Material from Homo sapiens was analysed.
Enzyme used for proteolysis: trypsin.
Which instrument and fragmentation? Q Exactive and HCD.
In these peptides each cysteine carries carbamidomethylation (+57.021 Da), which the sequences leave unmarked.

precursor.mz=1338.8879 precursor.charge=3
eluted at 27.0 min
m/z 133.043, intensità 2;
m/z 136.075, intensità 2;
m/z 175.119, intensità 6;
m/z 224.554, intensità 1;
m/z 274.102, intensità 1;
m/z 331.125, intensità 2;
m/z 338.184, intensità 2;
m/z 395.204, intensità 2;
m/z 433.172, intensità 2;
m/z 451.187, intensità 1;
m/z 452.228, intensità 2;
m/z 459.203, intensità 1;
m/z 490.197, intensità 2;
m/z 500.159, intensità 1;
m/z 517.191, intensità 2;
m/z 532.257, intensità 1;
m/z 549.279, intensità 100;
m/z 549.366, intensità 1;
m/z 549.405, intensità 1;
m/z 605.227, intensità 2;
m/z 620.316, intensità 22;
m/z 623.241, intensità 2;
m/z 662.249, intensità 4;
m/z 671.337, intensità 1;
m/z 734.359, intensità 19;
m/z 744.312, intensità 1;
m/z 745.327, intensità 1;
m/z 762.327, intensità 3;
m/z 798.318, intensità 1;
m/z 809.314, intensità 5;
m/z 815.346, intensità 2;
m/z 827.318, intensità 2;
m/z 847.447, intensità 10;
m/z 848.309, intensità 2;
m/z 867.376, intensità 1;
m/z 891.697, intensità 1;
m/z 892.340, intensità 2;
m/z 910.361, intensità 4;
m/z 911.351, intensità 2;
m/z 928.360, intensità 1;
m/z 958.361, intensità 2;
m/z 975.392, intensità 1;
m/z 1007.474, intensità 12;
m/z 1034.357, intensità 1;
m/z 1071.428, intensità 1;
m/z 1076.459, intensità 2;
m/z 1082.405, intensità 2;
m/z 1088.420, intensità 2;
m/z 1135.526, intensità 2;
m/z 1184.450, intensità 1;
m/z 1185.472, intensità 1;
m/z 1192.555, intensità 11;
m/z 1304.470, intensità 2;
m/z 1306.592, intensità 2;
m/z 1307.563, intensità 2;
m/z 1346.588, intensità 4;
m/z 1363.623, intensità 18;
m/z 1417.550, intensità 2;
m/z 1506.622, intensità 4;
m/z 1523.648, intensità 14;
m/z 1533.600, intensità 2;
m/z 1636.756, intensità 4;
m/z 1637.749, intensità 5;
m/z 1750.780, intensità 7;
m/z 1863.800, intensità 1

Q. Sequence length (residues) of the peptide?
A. The peptide is 36 residues long.

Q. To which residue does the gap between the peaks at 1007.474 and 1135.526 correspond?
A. A gap of 128.052 fits glutamine (Q), residue mass 128.059.

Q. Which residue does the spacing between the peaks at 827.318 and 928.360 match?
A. The observed gap, 101.042, agrees with the residue mass of threonine (T), 101.048.

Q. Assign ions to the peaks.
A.
175.119,y1 +R
338.184,y2 +Y
395.204,y3 +G
452.228,y4 +G
549.279,y5 +P
620.316,y6 +A
734.359,y7 +N
847.447,y8 +L
1007.474,y9 +C
1135.526,y10 +Q
1192.555,y11 +G
1306.592,y12 +N
1363.623,y13 +G
1523.648,y14 +C
762.327,y14^2+
1636.756,y15 +L
1750.780,y16 +N
451.187,b4
623.241,b6 +GD
827.318,b8 +GF
928.360,b9 +T
1088.420,b10 +C
1304.470,b12 +TD
1417.550,b13 +L
532.257,y5-17
1346.588,y13-17
1506.622,y14-17
867.376,y16-17^2+
433.172,b4-18
490.197,b5-18
605.227,b6-18
662.249,b7-18
809.314,b8-18
910.361,b9-18
274.102,int TGD
331.125,int SEN
459.203,int GQCL
133.043,C(cam) immonium
136.075,Y immonium
1637.749,y15 isotope

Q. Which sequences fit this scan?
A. {"EGYTGDGFTCTDLDECSENLNLCGNGQCLNAPGGYR": 0.99}

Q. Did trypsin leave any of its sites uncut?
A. No.

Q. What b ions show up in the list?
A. b4, b6, b8, b9, b10, b12 and b13.

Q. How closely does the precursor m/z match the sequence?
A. The theoretical value, m/z 1338.8805, yields a relative error of +5.5 ppm.